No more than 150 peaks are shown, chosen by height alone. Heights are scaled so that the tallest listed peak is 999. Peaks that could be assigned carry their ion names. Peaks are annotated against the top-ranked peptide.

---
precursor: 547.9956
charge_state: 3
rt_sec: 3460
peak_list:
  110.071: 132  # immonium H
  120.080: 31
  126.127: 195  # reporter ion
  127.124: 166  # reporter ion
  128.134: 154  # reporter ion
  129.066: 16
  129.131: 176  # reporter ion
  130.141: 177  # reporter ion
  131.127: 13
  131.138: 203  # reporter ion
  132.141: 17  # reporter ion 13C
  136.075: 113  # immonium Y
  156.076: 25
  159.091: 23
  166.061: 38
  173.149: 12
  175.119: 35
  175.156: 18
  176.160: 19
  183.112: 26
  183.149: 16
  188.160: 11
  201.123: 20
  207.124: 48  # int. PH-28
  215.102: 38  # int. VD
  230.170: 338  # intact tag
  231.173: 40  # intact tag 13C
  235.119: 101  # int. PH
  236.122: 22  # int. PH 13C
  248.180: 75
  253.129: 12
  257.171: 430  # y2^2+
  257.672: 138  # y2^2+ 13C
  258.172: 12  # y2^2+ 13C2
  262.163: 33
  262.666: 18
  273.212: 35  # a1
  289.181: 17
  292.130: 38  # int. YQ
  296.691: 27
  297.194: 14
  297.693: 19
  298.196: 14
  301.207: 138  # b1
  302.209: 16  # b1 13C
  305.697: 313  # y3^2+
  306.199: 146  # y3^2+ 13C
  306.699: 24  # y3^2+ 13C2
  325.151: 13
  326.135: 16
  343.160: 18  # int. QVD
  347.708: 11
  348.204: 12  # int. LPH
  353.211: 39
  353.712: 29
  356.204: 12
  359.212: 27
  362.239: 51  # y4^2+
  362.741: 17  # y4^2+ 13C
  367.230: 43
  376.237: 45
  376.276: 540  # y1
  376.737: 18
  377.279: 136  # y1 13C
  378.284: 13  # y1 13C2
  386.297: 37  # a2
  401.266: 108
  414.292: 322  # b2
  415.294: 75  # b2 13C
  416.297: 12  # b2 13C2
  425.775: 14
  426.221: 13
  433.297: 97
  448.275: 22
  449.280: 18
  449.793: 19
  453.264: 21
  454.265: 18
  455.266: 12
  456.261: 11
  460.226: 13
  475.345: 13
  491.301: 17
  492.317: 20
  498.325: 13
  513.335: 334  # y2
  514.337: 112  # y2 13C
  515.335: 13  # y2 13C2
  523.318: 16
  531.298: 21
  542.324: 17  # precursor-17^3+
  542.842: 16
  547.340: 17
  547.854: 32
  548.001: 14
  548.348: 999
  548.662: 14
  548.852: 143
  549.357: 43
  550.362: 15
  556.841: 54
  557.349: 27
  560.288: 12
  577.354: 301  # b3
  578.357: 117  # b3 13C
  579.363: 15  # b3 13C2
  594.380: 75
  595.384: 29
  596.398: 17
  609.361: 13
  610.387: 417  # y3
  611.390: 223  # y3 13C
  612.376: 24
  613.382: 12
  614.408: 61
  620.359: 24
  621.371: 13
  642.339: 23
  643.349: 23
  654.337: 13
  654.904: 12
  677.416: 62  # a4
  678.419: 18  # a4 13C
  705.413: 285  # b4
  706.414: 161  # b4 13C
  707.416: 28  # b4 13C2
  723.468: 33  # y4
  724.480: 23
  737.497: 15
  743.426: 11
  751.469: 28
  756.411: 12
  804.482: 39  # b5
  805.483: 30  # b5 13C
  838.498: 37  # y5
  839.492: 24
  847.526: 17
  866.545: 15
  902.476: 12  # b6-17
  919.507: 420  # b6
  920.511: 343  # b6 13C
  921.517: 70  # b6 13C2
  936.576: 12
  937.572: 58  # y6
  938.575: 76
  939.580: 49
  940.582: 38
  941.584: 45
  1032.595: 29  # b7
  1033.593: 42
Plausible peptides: {"(+229.16)-AIYQVDLPHK(+229.16)": "confident, 99%"}
Chemical formula: C71[13C]8H126N16[15N]2O19 | Bonds covered: 9 of 9 | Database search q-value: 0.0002 | Protein: Pleckstrin homology domain-containing family M member 2 (Plekhm2, Q80TQ5) | Protein positions: 970-979 | Precursor neutral mass: 1640.965 Da | Order not fixed by the main ion series: none

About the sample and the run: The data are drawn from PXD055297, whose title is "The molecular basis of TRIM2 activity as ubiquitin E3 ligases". Species in the dataset: Homo sapiens and Mus musculus. Recorded for this sample: method: TMT isobaric labelling, high pH reversed-phase fractionation, nanoLC-MS/MS DDA; fraction: fraction 3. Enzyme used for proteolysis: trypsin. Peptides were fragmented with HCD.